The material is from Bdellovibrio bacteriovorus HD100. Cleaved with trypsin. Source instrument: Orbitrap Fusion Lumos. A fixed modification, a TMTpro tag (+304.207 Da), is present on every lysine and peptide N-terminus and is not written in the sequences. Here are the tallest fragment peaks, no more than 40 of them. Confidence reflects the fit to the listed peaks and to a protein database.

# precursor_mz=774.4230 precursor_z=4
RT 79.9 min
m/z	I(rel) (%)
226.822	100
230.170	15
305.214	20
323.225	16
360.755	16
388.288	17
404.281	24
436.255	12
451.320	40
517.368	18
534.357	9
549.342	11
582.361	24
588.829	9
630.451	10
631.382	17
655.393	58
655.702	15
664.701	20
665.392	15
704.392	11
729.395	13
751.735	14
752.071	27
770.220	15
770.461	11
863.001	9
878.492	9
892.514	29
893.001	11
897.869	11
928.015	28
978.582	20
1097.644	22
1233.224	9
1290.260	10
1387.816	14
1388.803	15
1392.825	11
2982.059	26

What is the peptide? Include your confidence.
MLVDNKPFTEAHFNLM[Oxidation]MK
Confidence in the match: confident
Not ruled out: none found

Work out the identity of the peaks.
ion	m/z
cleaved tag	305.214
b1	436.255
y1	451.320
b2	549.342
y2	582.361
b6++	655.393
b12+++	664.701
y3	729.395
b14+++	751.735
b14+++ isotope	752.071
b11++	928.015

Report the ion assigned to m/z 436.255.
The peak at m/z 436.255 is b1: the first residue (M), charge 1+.

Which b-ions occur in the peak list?
b1, b2, b6, b11, b12 and b14.

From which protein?
Uncharacterized protein (Bd0644, Q6MQ41), residues 70 to 87.